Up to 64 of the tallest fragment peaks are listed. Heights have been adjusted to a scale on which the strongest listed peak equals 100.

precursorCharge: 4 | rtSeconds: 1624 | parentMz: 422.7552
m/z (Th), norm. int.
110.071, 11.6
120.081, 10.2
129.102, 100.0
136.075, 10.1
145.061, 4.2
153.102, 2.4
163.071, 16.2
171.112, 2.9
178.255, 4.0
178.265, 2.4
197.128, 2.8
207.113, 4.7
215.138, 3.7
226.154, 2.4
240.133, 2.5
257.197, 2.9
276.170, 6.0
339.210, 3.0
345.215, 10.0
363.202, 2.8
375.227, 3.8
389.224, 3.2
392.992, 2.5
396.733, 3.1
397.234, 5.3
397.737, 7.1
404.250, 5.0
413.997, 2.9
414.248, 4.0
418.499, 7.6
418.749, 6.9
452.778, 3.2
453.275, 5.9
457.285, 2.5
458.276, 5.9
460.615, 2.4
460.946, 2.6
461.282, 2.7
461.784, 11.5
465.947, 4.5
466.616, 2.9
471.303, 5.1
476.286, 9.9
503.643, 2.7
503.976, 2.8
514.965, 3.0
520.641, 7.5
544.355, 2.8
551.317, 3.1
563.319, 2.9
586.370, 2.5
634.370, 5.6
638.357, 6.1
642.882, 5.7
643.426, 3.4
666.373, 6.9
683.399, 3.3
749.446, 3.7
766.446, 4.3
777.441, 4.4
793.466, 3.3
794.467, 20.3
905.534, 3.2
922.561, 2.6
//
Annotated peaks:
m/z 163.071: y2 +SG
m/z 404.250: y4 +KL
m/z 551.317: y5 +F
m/z 766.446: y7 +KS
m/z 520.641: y13^3
m/z 257.197: b2 +KK
m/z 129.102: b2^2
m/z 794.467: b6
m/z 397.737: b6^2
m/z 922.561: b7 +K
m/z 461.784: b7^2
m/z 642.882: b10^2 +KSF
m/z 145.061: y2-H2O
m/z 777.441: b6-NH3
m/z 389.224: b6-NH3^2
m/z 905.534: b7-NH3
m/z 452.778: b7-H2O^2
m/z 453.275: b7-NH3^2
m/z 634.370: b10-NH3^2
m/z 418.499: parent-NH3^4
m/z 276.170: internal FK
m/z 363.202: internal SFK
m/z 476.286: internal SFKL
m/z 120.081: Imm-F
m/z 418.749: parent-NH3^4+i
Matches:
#1 KKRFSFKKSFKLSG - firm
Precursor error: -1.0 ppm | Matched intensity: 62% | Source protein: Myristoylated alanine-rich C-kinase substrate (MARCKS, P29966) | Organism: Homo sapiens | Observed mass: 1686.992 Da | Order not shown by the fragments: R3-F6, K8-S9, K11-L12, S13-G14

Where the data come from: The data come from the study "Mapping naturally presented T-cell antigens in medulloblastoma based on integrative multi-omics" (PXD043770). The sample was sourced from Homo sapiens. Sample conditions: material: brain tumor tissue; clinical group: medulloblastoma; extract: HLA class II immunoprecipitation (Tü39 and L243). No digest: the peptides were measured without adding a protease. Peptides were fragmented with HCD and the spectra were recorded on Orbitrap Fusion Lumos.